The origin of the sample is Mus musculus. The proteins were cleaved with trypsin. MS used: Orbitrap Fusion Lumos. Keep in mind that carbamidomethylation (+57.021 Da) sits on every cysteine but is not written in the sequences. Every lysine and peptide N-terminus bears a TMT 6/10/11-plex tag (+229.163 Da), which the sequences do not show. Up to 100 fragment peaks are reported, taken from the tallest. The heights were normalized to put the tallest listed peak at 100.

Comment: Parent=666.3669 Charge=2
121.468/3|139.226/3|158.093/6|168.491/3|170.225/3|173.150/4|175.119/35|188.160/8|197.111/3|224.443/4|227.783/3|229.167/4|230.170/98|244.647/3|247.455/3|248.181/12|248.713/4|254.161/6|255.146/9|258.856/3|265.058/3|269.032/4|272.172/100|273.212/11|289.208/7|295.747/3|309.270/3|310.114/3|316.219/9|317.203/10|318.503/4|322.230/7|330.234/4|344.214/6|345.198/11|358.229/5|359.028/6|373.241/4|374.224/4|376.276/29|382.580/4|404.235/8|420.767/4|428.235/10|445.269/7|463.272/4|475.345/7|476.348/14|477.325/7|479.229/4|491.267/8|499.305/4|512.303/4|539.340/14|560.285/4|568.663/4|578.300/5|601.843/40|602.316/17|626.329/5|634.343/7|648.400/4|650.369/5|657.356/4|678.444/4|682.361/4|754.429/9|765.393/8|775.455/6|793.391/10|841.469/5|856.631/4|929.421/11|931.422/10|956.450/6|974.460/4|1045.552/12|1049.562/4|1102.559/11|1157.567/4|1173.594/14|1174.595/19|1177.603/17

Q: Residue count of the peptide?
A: 8 residues in total.

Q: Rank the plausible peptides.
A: SSSSSQYK - 0.99

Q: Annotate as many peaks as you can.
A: intact tag = 230.170 | a1 = 289.208 | b1 = 317.203 | y1 = 376.276 | b2 = 404.235 | a3 = 463.272 | b3 = 491.267 | y2 = 539.340 | b4-H2O = 560.285 | b4 = 578.300 | y3-NH3 = 650.369 | precursor-H2O++ = 657.356 | y4 = 754.429 | a6 = 765.393 | b6 = 793.391 | y5 = 841.469 | b7 = 956.450